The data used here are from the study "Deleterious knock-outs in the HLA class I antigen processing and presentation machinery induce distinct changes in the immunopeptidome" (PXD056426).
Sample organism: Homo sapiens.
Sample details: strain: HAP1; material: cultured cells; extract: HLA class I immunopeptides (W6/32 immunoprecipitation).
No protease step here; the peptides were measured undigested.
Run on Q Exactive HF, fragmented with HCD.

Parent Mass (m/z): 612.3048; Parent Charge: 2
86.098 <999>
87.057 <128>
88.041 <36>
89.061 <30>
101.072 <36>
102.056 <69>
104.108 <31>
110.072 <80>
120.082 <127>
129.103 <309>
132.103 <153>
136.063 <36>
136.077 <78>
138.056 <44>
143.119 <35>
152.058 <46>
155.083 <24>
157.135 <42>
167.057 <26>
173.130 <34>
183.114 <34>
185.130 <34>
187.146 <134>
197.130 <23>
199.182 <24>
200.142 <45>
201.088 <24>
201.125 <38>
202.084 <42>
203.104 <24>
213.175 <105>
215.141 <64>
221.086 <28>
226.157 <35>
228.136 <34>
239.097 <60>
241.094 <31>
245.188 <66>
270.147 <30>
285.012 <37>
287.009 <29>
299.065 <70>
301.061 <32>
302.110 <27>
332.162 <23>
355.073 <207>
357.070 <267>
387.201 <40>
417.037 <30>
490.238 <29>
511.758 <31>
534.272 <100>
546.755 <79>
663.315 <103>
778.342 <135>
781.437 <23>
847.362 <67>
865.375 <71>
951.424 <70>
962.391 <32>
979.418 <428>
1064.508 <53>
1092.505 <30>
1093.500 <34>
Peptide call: RETFEDSNLI [99%]
Calculated mass: 1222.5830 Da
Error: +9.9 ppm
Bonds covered: 7 of 9
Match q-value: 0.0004
Source protein: Asparagine synthetase [glutamine-hydrolyzing] (ASNS, P08243)
Protein positions: 449-458
Organism: Homo sapiens
Observed mass: 1222.595 Da
Stretches of unproven order: R1-T3
Assigned peaks: 86.098 = L/I immonium, 87.057 = N immonium, 88.041 = D immonium, 102.056 = E immonium, 120.082 = F immonium, 132.103 = y1, 200.142 = int. NL-CO, 202.084 = int. SN, 228.136 = int. NL, 245.188 = y2, 332.162 = b5^2, 387.201 = b3, 534.272 = b4, 546.755 = b9^2, 663.315 = b5, 778.342 = b6, 847.362 = b7-H2O, 865.375 = b7, 951.424 = a8, 962.391 = b8-NH3, 979.418 = b8, 1064.508 = a9, 1092.505 = b9, 1093.500 = b9 13C